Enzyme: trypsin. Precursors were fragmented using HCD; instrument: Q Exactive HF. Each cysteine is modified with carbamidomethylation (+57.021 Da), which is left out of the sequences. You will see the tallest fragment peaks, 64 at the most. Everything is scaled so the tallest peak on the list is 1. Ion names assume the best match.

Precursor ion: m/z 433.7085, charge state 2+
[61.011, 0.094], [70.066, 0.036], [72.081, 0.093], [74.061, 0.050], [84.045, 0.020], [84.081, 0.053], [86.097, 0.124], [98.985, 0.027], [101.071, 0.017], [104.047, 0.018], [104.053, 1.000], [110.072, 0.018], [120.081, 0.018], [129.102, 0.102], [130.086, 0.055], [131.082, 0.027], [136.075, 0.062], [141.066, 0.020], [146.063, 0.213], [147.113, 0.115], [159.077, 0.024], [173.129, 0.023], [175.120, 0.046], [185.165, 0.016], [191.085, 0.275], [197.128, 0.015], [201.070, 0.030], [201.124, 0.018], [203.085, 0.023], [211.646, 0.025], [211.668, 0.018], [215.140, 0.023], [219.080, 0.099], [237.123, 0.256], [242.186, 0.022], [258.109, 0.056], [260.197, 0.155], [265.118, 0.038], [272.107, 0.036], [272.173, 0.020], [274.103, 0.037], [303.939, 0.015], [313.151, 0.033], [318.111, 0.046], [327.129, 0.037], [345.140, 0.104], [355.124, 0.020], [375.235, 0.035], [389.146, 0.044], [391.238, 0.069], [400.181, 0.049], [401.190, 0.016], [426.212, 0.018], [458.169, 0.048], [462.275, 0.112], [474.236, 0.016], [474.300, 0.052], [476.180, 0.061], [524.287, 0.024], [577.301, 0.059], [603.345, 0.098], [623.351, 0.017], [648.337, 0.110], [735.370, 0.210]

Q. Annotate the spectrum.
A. 84.081 -> imm. K-NH3, 86.097 -> imm. L/I, 104.053 -> imm. M, 129.102 -> y1-H2O, 130.086 -> y1-NH3, 131.082 -> int. SA-CO, 141.066 -> int. SA-H2O, 147.113 -> y1, 159.077 -> int. SA, 191.085 -> a2, 201.070 -> b2-H2O, 203.085 -> int. AM, 219.080 -> b2, 242.186 -> y2-H2O, 258.109 -> int. ADA, 260.197 -> y2, 272.107 -> b3-H2O, 274.103 -> int. SAD, 318.111 -> int. DAM, 345.140 -> int. SADA, 389.146 -> int. ADAM, 391.238 -> y3, 458.169 -> b5-H2O, 462.275 -> y4, 476.180 -> b5, 577.301 -> y5, 648.337 -> y6, 735.370 -> y7

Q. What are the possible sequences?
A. MSADAMLK
Assignment confidence: 99%